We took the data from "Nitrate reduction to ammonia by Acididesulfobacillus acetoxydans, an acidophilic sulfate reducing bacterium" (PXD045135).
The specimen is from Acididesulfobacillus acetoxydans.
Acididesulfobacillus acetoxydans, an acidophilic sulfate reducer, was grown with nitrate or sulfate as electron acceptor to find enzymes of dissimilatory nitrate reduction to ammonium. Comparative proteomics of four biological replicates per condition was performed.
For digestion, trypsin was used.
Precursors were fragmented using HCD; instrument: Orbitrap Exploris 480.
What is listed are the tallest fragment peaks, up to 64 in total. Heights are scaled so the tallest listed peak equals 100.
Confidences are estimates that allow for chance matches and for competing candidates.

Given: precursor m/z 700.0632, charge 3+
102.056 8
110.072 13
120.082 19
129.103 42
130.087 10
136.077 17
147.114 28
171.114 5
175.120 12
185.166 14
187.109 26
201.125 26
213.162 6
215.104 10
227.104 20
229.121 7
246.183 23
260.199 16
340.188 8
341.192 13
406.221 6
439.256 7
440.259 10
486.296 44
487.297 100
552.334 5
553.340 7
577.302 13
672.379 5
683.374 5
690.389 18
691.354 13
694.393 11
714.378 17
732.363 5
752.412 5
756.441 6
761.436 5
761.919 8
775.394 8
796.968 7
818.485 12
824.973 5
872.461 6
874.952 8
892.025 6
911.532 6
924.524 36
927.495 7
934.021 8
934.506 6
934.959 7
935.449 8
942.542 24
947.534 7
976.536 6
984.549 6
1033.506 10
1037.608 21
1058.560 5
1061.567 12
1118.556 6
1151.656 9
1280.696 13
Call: DVTERLPLINEKLAMEVK (confident)
Modifications: none | Molecular formula: C92H160N24O29S | Theoretical neutral mass: 2097.1504 Da | Precursor error: +8.3 ppm | Explained intensity: 44% | Bond coverage: 13 of 17 | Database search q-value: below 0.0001 | Protein: Sporulation transcriptional regulator SpoIIID (DEACI_0347, A0A8S0X326) | Measured neutral mass: 2097.168 Da | Order taken from the database: D1-V2, E4-L6, M15-E16
Assignments:
102.056,imm. E
129.103,y1-H2O
130.087,y1-NH3
147.114,y1
187.109,a2
215.104,b2
246.183,y2
406.221,b7++
577.302,y5
672.379,y6-H2O
690.389,y6
694.393,parent-NH3+++
714.378,b6
761.436,b13++
796.968,b14++
818.485,y7
892.025,y15++
924.524,b8
934.021,y16-NH3++
942.542,y16++
947.534,y8
976.536,b17++
1037.608,b9
1061.567,y9
1151.656,b10
1280.696,b11